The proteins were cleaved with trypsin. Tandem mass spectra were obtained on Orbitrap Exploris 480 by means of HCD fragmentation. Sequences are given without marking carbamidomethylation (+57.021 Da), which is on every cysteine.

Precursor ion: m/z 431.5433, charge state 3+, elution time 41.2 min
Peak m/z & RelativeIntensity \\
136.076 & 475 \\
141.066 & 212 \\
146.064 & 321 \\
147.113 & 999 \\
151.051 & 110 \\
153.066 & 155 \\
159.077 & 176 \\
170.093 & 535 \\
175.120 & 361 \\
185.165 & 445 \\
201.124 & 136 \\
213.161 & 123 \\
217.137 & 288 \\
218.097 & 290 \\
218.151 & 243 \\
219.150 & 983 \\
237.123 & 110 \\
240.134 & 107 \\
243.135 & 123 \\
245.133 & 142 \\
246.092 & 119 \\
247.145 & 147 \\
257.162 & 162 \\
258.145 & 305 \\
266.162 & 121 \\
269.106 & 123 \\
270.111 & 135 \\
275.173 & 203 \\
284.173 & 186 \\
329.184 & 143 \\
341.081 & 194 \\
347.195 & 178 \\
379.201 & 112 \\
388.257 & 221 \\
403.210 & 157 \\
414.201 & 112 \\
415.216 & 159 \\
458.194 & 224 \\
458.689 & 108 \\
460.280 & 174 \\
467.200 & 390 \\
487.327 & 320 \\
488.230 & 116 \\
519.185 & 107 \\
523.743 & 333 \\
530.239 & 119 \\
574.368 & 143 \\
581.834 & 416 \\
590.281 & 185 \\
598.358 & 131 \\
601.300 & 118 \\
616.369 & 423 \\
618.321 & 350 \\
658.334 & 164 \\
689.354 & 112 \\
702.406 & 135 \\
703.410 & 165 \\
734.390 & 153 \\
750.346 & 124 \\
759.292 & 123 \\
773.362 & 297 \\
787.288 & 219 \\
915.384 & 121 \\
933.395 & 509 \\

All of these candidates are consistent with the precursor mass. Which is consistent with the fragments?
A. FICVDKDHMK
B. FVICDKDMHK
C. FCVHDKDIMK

Answer B: FVICDKDMHK.

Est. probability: 99%
Fragment matches: 147.113 = y1, 284.173 = y2, 415.216 = y3, 530.239 = y4, 658.334 = y5, 773.362 = y6, 933.395 = y7, 467.200 = y7(2+), 523.743 = y8(2+), 247.145 = b2, 266.162 = y2-H2O, 915.384 = y7-H2O, 458.194 = y7-H2O(2+), 458.689 = y7-NH3(2+), 219.150 = a2, 519.185 = int CDKD